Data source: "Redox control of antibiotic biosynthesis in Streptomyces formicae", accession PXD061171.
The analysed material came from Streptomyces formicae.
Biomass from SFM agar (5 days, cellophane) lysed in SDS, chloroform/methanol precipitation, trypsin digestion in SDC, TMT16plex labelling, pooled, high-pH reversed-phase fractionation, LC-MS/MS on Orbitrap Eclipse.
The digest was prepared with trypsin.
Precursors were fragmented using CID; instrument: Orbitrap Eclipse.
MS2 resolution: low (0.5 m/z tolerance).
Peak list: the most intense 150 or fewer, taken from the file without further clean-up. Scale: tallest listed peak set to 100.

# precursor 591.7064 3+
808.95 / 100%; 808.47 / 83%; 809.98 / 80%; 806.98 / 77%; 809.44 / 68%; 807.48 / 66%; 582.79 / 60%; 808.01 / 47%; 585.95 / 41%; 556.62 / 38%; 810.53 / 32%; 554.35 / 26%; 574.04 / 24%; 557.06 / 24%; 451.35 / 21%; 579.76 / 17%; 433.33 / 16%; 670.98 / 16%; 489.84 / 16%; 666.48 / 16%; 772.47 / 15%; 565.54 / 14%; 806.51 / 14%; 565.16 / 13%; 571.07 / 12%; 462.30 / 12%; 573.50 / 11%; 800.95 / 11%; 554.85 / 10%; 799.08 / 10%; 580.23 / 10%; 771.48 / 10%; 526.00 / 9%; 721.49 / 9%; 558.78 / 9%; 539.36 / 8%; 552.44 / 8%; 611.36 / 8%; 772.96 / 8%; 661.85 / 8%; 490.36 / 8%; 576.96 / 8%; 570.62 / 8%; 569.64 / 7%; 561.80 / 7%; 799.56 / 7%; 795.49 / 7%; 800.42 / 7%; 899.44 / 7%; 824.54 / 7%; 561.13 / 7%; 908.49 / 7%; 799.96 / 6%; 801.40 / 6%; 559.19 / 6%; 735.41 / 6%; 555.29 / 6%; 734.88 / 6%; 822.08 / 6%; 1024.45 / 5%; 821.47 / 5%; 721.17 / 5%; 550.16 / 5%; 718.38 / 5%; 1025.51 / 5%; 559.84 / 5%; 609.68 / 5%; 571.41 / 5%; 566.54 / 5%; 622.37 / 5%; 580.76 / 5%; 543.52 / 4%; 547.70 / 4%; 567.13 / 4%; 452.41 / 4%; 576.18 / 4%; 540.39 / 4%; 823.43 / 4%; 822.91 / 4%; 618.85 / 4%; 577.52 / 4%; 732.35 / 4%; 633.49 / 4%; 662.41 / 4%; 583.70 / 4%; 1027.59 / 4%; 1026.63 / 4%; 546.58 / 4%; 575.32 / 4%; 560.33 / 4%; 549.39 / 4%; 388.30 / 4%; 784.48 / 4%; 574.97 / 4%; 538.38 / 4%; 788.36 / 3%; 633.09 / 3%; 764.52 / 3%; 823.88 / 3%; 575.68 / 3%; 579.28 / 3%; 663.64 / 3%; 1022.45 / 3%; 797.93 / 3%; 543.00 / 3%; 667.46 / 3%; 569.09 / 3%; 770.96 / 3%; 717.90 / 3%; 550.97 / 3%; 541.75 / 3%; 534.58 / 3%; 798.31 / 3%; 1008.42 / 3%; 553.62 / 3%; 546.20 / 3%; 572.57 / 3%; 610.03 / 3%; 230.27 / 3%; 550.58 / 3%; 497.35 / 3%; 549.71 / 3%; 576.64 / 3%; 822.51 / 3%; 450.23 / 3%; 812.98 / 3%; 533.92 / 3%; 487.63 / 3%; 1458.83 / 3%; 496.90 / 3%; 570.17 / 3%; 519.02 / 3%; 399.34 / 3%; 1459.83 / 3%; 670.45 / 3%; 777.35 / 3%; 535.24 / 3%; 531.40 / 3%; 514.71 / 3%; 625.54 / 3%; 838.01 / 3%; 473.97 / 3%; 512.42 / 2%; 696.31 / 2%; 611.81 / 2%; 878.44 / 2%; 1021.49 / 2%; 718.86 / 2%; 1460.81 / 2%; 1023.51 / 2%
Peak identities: 451.35 = y1 +K[TMTpro], 552.44 = y2 +T, 666.48 = y3 +N, 795.49 = y4 +E, 908.49 = y5 +L, 670.98 = y6++ +K[TMTpro], 489.84 = b3++ +[TMTpro]-QK[TMTpro]L, 554.35 = b4++ +E, 611.36 = b5++ +N, 585.95 = precursor-H2O+++, 452.41 = y1 M+1, 553.62 = y2 M+1, 667.46 = y3 M+1
Peptide: [TMTpro]-QK[TMTpro]LENTK[TMTpro]
Estimated probability: 90%
Modified residues: a TMTpro tag on the N-terminus, a TMTpro tag on K2 and a TMTpro tag on K7; Chemical formula: C60[13C]21H140N14[15N]6O22; Monoisotopic mass: 1772.0978 Da; Cleavages seen: 6 of 6; Species: Streptomyces formicae; Observed mass: 1772.097 Da